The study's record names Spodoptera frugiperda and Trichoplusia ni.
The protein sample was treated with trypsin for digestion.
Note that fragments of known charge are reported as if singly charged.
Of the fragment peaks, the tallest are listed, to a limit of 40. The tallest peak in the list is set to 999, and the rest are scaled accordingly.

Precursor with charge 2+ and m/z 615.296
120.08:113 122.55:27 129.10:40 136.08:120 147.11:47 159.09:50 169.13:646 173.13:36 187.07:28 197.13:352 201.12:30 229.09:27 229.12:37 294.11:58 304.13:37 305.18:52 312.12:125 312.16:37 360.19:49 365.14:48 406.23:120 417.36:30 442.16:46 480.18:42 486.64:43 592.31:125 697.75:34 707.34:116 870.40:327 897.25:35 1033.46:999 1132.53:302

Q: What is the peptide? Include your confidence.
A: PVYYDWTSAK (confident)

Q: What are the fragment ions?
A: y1 = 147.11, y3 = 305.18, y4 = 406.23, y5 = 592.31, y6 = 707.34, y7 = 870.40, y8 = 1033.46, y9 = 1132.53, b2 = 197.13, b3 = 360.19, y1-H2O = 129.10, y2-NH3 = 201.12, a2 = 169.13, internal YYD = 442.16, imm Y = 136.08, imm W = 159.09

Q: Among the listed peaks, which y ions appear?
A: y1, y3, y4, y5, y6, y7, y8 and y9.

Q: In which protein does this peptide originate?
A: UPF0505 protein C16orf62 isoform X1 (LOC113506992, A0A7E5WZI7, Trichoplusia ni), residues 2 to 11.

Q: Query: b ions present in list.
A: b2 and b3.

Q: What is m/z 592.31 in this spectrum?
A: It is y5 at m/z 592.31: the last 5 residues (WTSAK), charge 1+.